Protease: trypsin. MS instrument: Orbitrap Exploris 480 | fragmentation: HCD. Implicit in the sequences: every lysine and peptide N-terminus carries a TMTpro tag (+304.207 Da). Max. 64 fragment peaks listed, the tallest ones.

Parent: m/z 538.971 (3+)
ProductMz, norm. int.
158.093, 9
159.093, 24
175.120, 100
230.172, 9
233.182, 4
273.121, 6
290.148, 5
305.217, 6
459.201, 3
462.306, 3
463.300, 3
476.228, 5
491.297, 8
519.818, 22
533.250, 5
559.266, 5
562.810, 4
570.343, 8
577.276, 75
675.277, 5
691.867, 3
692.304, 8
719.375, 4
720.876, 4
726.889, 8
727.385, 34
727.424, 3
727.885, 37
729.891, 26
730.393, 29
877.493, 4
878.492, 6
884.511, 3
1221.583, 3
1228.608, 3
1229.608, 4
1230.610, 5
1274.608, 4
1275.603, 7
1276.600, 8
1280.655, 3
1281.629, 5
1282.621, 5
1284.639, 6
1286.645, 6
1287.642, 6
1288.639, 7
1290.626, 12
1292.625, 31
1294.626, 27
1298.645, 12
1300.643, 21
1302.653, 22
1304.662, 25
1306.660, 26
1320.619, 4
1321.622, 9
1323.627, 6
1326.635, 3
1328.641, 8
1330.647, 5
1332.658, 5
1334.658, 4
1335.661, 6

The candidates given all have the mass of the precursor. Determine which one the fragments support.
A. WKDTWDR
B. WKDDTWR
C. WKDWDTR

It is A, WKDTWDR. A count of matched b and y ions gives 10 for A, 7 for B and 7 for C.

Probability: 99%
Peak assignments:
158.093	y1-NH3
159.093	W immonium
175.120	y1
273.121	y2-NH3
290.148	y2
305.217	whole tag
459.201	y3-NH3
462.306	b2++
463.300	a1
476.228	y3
491.297	b1
519.818	b3++
559.266	y4-H2O
562.810	y6++
570.343	b4++
577.276	y4
675.277	y5-NH3
692.304	y5